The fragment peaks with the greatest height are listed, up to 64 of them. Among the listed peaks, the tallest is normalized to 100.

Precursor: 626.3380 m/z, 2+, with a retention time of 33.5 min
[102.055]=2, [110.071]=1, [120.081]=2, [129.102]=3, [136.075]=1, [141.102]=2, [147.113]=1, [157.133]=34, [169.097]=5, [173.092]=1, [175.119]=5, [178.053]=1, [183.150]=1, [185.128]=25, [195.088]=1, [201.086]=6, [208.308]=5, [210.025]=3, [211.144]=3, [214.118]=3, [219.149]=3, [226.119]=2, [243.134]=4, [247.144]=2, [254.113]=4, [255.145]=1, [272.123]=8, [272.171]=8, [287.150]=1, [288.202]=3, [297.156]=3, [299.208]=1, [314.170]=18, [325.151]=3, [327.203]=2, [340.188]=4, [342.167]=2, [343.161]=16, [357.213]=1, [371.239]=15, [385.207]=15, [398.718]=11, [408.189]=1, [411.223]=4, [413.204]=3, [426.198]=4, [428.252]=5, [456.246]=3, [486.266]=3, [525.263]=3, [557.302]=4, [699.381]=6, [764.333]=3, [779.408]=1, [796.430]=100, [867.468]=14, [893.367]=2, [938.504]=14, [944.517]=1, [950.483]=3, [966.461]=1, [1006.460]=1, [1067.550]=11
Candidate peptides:
1) AIEAAPAAADVPR - confident
Modifications: none; Error: -0.4 ppm; Matched intensity: 80%; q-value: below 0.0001; Taxon: Amycolatopsis mediterranei
Peak assignments: {"imm(E)": 102.06, "int(AP-CO)": 141.10, "a2": 157.13, "int(AP)": 169.10, "int(EA-CO)": 173.09, "y1": 175.12, "b2": 185.13, "int(EA)": 201.09, "int(AAA)": 214.12, "int(IE)": 243.13, "int(EAA-H2O)": 254.11, "y2-NH3": 255.15, "int(EAA)": 272.12, "y2": 272.17, "b3": 314.17, "a4": 357.21, "y3": 371.24, "b4": 385.21, "y8^2": 398.72, "int(PAAAD)": 426.20, "a5": 428.25, "b5": 456.25, "y4": 486.27, "int(PAAADV)": 525.26, "y5": 557.30, "y7": 699.38, "y8-NH3": 779.41, "y8": 796.43, "y9": 867.47, "y10": 938.50, "y11": 1067.55}

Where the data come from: organism=Amycolatopsis mediterranei S699. The sample: material: cells. The proteins were cleaved with trypsin. MS used: Q Exactive.